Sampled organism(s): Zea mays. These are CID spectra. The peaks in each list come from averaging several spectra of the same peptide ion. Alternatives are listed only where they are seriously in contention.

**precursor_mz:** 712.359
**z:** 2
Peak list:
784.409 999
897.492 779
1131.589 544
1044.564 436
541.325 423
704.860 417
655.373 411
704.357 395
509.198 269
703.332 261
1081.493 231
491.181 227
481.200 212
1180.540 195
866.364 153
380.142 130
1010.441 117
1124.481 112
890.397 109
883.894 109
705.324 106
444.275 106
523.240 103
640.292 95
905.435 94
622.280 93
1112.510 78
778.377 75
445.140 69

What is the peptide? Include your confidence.
- EYSFLENPSLPK, 0.99

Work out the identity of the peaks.
380.142 (b3) | 444.275 (y4) | 509.198 (b4-H2O) | 541.325 (y5) | 622.280 (b5-H2O) | 640.292 (b5) | 655.373 (y6) | 784.409 (y7) | 897.492 (y8) | 1044.564 (y9) | 1131.589 (y10) | 1180.540 (b10)